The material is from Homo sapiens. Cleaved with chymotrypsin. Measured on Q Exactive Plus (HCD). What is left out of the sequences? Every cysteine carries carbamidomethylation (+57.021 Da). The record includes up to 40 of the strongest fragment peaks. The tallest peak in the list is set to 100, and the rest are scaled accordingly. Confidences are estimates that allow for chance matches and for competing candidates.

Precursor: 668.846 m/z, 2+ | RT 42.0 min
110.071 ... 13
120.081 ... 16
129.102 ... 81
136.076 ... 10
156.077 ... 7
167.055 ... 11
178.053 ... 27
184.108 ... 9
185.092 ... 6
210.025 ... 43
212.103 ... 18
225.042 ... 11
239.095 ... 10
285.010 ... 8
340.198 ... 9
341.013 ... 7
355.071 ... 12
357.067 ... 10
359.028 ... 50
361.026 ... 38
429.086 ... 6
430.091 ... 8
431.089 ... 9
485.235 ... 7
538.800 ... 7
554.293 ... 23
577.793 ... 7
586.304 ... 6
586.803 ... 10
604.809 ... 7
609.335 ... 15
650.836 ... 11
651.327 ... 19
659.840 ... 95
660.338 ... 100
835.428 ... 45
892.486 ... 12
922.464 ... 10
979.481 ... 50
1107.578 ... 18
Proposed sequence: QTKGSPESRLSF, 0.99
Modifications: none | Formula: C57H93N17O20 | Explained intensity: 49% | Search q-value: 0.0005 | From protein: Neutral alpha-glucosidase AB (GANAB, Q14697) | Protein positions: 906-917 | Taxon: Homo sapiens | Measured neutral mass: 1335.677 Da
Peaks accounted for:
- immonium F, 120.08
- internal SP, 185.09
- b2-H2O, 212.10
- b3-H2O, 340.20
- b5-NH3, 485.24
- y10(2+), 554.29
- b11-NH3(2+), 577.79
- b11(2+), 586.30
- y5, 609.34
- prec-H2O(2+), 659.84
- prec-NH3(2+), 660.34
- y7, 835.43
- y8, 922.46
- y9, 979.48
- y10, 1107.58